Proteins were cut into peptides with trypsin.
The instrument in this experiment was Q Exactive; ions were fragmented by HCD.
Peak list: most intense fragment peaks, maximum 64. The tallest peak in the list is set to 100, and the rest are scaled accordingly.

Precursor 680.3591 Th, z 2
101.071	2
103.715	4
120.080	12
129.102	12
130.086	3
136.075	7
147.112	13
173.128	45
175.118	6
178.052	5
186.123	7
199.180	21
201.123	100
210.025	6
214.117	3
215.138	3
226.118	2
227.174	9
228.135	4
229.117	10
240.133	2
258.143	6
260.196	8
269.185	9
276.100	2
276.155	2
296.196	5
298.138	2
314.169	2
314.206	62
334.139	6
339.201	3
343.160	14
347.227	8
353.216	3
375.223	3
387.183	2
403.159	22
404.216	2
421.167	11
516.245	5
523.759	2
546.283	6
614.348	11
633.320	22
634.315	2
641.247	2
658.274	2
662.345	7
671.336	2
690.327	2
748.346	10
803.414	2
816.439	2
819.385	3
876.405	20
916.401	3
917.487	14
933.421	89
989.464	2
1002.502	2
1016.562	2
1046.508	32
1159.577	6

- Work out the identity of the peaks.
  147.112 y1 +K | 276.155 y2 +E | 375.223 y3 +V | 546.283 y5 +GN | 633.320 y6 +S | 748.346 y7 +D | 819.385 y8 +A | 876.405 y9 +G | 933.421 y10 +G | 1046.508 y11 +L | 523.759 y11++ | 1159.577 y12 +L | 201.123 b2 +SL | 314.206 b3 +L | 129.102 y1-H2O | 130.086 y1-NH3 | 258.143 y2-H2O | 916.401 y10-NH3 | 296.196 b3-H2O | 173.128 a2 | 186.123 internal NV-CO | 199.180 internal LL-CO | 214.117 internal NV | 227.174 internal LL | 228.135 internal LGG | 229.117 internal VE | 343.160 internal NVE

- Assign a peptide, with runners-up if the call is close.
  1) SLLLGGADSGNVEK	99%

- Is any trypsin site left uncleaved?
  No.

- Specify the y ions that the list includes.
  y1, y2, y3, y5, y6, y7, y8, y9, y10, y11 and y12.

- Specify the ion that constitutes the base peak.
  Assignment for m/z 201.123: b2, i.e. the first 2 residues (SL), charge 1+.